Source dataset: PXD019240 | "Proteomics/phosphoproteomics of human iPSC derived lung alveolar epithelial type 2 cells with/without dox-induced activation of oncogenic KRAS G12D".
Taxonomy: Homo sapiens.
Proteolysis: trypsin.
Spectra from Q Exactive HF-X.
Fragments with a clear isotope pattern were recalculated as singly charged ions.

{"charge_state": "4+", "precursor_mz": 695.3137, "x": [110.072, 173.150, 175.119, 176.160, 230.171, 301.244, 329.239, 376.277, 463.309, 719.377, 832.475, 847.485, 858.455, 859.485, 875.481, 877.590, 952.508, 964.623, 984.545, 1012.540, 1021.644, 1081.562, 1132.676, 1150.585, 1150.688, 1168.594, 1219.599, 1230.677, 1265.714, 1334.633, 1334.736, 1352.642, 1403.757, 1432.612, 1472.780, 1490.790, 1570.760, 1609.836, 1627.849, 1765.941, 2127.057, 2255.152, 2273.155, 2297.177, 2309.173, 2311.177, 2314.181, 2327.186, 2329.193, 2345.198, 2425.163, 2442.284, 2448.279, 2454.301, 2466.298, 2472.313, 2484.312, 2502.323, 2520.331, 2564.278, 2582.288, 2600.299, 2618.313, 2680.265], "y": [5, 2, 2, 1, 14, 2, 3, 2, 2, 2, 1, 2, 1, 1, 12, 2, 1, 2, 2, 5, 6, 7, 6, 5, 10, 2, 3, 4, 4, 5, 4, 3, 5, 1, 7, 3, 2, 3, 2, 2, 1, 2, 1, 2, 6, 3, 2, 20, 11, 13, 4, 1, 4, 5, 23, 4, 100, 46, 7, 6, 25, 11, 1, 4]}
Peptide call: [TMT6plex]-VSSSERHS[Phospho]S[Phospho]S[Phospho]DEGSGK[TMT6plex]SK[TMT6plex]
Probability: 0.99
PTMs: a TMT 6/10/11-plex tag on the N-terminus, phosphorylation on S8, phosphorylation on S9, phosphorylation on S10, a TMT 6/10/11-plex tag on K16 and a TMT 6/10/11-plex tag on K18; Chemical formula: C95[13C]12H182N28[15N]3O48P3; Explained intensity: 20%; Cleavages seen: 11 of 17
Fragment annotation: 110.072 (H immonium), 230.171 (intact tag), 301.244 (a1), 329.239 (b1), 376.277 (y1), 463.309 (y2), 719.377 (b5), 847.485 (a6), 858.455 (b6-NH3), 875.481 (b6), 877.590 (y4), 964.623 (y5), 984.545 (a7), 1012.540 (b7), 1021.644 (y6), 1081.562 (b8-H3PO4), 1132.676 (y7-H2O), 1150.688 (y7), 1265.714 (y8), 1334.736 (y9-H3PO4)